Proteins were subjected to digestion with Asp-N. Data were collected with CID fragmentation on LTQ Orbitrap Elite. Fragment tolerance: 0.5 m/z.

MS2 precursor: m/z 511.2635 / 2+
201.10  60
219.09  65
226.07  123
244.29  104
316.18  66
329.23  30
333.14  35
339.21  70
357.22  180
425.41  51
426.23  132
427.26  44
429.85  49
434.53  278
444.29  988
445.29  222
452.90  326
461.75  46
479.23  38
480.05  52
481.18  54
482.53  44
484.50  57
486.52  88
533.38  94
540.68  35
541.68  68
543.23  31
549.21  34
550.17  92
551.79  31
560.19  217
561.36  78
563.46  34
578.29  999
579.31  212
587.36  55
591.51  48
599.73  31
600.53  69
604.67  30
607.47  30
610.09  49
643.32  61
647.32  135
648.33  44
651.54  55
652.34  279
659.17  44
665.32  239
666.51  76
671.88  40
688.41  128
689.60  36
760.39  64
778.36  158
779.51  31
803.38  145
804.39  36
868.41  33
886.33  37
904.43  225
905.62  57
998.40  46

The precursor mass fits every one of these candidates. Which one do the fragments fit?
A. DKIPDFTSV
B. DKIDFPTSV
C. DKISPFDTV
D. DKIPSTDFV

Choose C, DKISPFDTV.

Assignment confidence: secure
Peaks accounted for: 201.10 = y2-H2O; 219.09 = y2; 226.07 = b2-H2O; 244.29 = b2; 316.18 = y3-H2O; 329.23 = a3; 339.21 = b3-H2O; 357.22 = b3; 426.23 = b4-H2O; 444.29 = b4; 445.29 = b4 isotope; 452.90 = b8++; 481.18 = y4; 560.19 = y5-H2O; 561.36 = y5-H2O isotope; 578.29 = y5; 579.31 = y5 isotope; 647.32 = y6-H2O; 648.33 = y6-H2O isotope; 665.32 = y6; 666.51 = y6 isotope; 688.41 = b6; 689.60 = b6 isotope; 760.39 = y7-H2O; 778.36 = y7; 779.51 = y7 isotope; 803.38 = b7; 804.39 = b7 isotope; 904.43 = b8; 905.62 = b8 isotope